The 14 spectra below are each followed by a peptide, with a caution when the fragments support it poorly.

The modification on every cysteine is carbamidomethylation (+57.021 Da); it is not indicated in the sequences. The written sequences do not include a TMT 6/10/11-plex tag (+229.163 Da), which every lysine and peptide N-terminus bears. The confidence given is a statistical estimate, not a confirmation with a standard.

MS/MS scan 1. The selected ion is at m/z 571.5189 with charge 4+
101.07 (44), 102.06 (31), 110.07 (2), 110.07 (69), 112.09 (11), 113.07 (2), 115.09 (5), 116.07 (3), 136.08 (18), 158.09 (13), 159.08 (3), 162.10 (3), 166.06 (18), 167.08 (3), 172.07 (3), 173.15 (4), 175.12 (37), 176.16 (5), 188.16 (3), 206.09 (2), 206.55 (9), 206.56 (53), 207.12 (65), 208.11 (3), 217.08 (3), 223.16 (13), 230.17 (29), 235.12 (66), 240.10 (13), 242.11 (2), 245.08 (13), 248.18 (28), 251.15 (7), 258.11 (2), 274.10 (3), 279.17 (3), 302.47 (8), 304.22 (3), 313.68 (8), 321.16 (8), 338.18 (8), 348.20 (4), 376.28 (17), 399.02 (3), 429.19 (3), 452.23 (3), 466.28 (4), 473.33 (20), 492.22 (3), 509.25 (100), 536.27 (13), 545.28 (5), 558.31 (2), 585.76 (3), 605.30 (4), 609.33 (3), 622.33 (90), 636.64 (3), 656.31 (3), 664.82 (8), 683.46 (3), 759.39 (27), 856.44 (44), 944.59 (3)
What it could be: unknown

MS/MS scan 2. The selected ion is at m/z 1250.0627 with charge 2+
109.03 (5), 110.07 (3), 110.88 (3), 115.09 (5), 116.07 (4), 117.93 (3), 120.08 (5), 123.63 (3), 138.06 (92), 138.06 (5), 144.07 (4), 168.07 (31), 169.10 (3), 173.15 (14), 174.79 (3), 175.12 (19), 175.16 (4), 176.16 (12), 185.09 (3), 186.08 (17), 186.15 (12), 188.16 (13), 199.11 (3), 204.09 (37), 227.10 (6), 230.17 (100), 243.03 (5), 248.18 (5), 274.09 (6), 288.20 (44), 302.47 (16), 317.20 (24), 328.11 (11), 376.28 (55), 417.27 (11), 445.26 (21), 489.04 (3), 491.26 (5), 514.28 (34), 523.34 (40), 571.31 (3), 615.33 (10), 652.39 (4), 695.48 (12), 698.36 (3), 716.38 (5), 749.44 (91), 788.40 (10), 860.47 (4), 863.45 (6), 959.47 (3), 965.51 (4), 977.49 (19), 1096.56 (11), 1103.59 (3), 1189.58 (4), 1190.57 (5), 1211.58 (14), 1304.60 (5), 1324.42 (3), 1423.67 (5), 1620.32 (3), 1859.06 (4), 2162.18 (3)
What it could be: unidentified

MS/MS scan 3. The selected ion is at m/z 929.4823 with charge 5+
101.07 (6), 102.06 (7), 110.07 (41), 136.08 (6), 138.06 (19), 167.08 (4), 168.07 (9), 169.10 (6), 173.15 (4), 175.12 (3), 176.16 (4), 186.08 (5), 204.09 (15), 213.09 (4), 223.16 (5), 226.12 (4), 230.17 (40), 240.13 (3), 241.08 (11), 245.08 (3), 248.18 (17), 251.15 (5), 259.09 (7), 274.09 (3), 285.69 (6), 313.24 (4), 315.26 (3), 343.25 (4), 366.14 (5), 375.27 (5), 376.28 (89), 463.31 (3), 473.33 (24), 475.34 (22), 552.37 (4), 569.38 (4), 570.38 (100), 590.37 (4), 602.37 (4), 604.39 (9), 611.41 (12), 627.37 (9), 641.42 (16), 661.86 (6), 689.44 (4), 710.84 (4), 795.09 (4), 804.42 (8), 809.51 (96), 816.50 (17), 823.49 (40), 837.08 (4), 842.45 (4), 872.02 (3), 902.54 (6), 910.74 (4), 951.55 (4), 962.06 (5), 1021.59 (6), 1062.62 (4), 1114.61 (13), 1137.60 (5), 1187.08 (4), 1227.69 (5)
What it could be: unassigned

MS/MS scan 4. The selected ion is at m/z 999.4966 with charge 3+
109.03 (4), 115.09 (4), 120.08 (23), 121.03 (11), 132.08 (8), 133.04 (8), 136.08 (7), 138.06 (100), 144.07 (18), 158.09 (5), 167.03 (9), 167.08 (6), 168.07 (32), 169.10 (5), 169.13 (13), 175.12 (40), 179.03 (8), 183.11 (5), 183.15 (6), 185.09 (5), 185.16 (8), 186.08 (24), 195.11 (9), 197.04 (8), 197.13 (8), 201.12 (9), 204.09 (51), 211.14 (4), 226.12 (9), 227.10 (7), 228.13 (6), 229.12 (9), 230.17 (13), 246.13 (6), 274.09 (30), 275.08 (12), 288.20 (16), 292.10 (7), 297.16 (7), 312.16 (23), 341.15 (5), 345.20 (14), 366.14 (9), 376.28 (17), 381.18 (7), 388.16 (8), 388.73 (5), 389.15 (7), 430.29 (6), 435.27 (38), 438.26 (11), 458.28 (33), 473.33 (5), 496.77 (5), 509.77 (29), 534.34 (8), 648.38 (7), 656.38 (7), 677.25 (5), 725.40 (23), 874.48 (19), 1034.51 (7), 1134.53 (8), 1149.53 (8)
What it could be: unassigned

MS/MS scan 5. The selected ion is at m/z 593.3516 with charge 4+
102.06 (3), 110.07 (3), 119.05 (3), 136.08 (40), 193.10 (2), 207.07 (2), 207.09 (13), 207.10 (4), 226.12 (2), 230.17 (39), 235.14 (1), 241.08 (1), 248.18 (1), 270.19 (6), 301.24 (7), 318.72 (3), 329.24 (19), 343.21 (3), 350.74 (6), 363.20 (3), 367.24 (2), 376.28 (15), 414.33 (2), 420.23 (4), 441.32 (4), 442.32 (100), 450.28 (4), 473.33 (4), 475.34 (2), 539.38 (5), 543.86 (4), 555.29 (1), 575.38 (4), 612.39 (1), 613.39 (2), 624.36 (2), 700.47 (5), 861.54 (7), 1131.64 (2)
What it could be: unassigned

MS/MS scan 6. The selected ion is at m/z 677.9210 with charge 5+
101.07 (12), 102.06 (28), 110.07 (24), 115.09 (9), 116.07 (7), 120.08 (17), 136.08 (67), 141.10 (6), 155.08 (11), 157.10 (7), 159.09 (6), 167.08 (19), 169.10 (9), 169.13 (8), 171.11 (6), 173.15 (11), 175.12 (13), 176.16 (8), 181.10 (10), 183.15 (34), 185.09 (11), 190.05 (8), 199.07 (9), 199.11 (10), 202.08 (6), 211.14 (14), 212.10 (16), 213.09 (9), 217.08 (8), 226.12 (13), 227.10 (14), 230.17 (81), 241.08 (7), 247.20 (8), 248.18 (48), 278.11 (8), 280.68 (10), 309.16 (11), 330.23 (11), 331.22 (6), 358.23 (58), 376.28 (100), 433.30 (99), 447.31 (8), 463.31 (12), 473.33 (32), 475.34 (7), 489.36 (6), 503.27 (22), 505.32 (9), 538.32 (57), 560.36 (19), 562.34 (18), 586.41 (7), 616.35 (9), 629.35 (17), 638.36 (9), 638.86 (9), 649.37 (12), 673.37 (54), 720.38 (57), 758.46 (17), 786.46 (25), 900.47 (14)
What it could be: no peptide assigned

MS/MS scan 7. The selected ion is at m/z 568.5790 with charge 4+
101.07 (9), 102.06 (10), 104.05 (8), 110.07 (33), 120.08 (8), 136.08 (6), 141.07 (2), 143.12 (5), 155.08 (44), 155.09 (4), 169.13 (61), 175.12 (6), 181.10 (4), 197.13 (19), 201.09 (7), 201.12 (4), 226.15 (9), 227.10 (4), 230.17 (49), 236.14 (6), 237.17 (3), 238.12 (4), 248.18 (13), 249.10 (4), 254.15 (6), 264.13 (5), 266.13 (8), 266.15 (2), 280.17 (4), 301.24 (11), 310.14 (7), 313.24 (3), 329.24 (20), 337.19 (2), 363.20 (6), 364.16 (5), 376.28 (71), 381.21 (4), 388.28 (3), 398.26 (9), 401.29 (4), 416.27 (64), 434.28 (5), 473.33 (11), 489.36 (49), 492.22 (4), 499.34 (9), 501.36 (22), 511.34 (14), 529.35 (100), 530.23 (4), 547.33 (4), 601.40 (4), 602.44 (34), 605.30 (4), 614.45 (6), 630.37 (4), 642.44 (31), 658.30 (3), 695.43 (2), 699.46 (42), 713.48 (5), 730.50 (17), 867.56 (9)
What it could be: not identified

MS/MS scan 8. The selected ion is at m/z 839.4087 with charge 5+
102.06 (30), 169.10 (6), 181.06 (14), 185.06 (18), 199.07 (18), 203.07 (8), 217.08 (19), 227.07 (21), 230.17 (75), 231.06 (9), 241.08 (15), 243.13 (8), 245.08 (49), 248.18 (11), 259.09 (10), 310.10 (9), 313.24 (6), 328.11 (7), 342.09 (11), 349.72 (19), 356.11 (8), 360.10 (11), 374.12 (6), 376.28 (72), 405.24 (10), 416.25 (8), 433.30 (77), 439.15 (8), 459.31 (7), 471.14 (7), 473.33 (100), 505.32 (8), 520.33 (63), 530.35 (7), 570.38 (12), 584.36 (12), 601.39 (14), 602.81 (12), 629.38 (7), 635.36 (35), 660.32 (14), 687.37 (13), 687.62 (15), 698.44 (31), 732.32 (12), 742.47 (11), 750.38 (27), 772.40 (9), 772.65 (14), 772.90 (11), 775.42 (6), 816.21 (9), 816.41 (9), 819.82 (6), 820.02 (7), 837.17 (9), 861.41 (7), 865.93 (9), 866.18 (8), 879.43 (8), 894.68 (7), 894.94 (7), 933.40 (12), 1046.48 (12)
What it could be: not identified

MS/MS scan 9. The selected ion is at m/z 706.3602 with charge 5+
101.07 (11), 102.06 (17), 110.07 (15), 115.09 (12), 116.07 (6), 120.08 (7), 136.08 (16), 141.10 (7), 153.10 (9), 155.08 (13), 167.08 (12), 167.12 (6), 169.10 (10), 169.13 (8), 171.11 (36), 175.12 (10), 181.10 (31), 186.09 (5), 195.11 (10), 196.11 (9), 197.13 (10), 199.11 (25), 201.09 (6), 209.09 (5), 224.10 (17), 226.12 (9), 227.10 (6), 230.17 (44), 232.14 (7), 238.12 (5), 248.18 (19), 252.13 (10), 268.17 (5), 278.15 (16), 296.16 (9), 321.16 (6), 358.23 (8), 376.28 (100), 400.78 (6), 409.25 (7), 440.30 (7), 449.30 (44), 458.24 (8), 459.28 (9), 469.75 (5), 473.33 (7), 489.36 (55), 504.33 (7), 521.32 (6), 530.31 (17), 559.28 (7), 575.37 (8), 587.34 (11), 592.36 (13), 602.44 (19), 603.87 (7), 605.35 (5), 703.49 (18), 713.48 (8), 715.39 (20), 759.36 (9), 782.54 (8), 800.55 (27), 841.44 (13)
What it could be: no reliable match

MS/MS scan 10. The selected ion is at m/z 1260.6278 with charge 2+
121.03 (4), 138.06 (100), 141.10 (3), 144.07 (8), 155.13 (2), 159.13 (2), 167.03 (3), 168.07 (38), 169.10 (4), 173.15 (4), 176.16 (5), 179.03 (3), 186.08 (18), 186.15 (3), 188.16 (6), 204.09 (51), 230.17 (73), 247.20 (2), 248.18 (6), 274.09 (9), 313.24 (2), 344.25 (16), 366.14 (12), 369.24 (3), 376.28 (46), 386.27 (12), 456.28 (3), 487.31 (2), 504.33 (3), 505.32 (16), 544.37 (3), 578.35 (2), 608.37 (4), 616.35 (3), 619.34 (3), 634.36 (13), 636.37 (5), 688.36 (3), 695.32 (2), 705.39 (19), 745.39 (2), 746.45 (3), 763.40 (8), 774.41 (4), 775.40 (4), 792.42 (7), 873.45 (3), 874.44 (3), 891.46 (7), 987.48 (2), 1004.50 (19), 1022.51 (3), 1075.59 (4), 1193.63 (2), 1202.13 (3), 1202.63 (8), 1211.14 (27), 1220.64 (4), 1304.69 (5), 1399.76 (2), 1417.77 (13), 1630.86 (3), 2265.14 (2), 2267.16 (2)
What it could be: no peptide assigned

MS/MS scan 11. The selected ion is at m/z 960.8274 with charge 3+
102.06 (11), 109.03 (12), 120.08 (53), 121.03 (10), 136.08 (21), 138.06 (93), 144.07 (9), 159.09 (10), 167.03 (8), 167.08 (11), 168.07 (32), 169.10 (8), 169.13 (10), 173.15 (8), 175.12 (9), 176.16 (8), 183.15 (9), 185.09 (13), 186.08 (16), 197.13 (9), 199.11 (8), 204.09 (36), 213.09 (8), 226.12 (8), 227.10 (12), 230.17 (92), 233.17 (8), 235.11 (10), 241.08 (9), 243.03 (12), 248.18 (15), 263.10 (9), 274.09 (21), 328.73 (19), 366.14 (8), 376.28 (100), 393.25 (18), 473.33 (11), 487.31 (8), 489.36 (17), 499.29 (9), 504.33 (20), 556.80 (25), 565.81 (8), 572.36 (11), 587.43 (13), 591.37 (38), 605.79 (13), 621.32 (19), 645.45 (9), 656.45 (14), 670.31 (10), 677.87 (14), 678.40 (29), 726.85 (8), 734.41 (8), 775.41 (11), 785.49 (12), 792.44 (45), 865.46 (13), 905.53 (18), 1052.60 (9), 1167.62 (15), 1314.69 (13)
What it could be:
1. KS(+79.97)EPDDELLFDFLNSSQK via the M+1 peak (99%)
Interpreted peaks:
* 102.06 = E immonium
* 120.08 = F immonium
* 185.09 = PD-CO internal
* 199.11 = EP-CO internal
* 213.09 = PD internal
* 227.10 = EP internal
* 230.17 = intact tag
* 235.11 = FD-CO internal
* 263.10 = FD internal
* 328.73 = b2-H3PO4²⁺
* 376.28 = y1
* 393.25 = b3-H3PO4²⁺
* 487.31 = y2-NH3
* 499.29 = b5-H3PO4²⁺
* 504.33 = y2
* 556.80 = b6-H3PO4²⁺
* 587.43 = b1
* 591.37 = y3
* 605.79 = b6²⁺
* 621.32 = b7-H3PO4²⁺
* 656.45 = b2-H3PO4
* 670.31 = b7²⁺
* 677.87 = b8-H3PO4²⁺
* 678.40 = y4
* 726.85 = b8²⁺
* 734.41 = b9-H3PO4²⁺
* 775.41 = y5-NH3
* 785.49 = b3-H3PO4
* 792.44 = y5
* 865.46 = b3-H2O
* 905.53 = y6
* 1052.60 = y7
* 1167.62 = y8
* 1314.69 = y9

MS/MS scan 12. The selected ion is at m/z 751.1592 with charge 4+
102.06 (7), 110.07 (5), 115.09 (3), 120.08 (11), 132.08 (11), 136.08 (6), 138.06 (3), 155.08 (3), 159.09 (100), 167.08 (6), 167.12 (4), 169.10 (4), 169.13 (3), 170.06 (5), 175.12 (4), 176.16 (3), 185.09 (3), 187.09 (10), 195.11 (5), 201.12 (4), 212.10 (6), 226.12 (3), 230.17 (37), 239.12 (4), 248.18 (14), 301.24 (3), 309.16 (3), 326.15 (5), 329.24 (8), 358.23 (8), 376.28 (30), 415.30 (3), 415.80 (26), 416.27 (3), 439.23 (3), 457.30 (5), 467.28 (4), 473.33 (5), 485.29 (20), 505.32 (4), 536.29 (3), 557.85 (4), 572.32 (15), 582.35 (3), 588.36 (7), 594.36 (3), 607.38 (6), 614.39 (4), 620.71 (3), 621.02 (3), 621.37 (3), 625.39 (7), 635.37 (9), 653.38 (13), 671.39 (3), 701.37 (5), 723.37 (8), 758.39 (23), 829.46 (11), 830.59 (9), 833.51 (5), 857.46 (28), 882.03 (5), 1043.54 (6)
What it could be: not identified

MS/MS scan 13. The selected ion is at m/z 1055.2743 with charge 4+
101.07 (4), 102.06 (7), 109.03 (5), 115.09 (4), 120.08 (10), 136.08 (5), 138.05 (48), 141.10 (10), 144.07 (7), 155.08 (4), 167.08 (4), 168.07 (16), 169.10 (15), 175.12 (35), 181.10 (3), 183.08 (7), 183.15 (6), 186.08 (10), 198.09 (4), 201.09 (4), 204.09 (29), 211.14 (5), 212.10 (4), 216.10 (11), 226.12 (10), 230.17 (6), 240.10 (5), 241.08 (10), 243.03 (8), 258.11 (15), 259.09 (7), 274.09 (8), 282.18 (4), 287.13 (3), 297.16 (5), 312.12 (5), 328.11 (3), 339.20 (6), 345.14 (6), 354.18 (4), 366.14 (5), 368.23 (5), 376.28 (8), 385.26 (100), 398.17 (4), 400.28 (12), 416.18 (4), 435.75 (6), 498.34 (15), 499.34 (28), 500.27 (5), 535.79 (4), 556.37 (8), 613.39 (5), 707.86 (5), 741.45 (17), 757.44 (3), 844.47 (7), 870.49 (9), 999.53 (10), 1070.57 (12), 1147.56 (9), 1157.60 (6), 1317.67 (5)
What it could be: no reliable match

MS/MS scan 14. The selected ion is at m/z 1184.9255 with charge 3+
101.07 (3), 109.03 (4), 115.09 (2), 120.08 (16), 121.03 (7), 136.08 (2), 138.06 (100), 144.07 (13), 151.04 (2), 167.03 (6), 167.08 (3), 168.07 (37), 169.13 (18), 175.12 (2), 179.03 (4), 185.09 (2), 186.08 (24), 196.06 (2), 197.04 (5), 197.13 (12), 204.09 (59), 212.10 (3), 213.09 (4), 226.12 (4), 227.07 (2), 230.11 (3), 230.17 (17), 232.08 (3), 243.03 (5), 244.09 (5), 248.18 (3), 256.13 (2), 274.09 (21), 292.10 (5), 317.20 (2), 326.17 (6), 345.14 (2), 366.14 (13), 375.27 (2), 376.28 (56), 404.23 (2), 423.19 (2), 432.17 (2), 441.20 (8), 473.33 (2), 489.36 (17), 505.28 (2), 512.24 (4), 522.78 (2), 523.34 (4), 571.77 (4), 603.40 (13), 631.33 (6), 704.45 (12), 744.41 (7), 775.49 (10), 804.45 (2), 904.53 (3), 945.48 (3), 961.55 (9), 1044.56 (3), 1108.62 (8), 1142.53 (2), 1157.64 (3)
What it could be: no peptide assigned

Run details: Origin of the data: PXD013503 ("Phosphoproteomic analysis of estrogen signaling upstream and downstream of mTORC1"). Organism(s): Homo sapiens. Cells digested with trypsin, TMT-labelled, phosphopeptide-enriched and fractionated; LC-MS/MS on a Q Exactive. Analysis was carried out on Q Exactive.